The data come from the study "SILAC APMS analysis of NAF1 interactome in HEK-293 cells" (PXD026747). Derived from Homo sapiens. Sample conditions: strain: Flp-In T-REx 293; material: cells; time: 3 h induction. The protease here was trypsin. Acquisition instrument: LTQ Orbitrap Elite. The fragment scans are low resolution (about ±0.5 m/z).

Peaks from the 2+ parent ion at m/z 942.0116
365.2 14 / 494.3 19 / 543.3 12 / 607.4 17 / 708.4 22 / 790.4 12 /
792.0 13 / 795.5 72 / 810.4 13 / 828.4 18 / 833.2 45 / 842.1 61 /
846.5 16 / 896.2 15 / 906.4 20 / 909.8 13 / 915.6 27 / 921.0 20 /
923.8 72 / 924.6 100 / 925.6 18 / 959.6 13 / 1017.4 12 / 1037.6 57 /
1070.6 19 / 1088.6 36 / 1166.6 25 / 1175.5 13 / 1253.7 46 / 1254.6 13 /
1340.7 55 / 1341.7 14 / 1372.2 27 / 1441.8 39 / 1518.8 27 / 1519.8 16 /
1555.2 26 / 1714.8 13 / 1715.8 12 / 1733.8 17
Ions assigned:
y3 365.2
y4 494.3
y5 607.4
y6 708.4
y7 795.5
y8 924.6
y9 1037.6
y10 1166.6
y11 1253.7
y12 1340.7
y13 1441.8
y15(2+) 842.1
b5 543.3
b8 846.5
b9 959.6
b10 1088.6
b11 1175.5
b14 1518.8
y15-H2O(2+) 833.2
b8-H2O 828.4
b10-H2O 1070.6
y8 M+1 925.6
y11 M+1 1254.6
y12 M+1 1341.7
b14 M+1 1519.8
Best match: TVQLTSSELESTLETLK[Label:2H(4)]
Assignment confidence: confident, 99%
PTMs: a SILAC label on K17
Chemical formula: C80H135[2H]4N19O32
Calculated mass: 1882.0085 Da
Precursor mass error: +0.1 ppm
Backbone bonds with an ion: 12 of 16
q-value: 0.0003
Taxon: Homo sapiens
Residues the ladder does not order: T1-V2, Q3-L4, T15-K17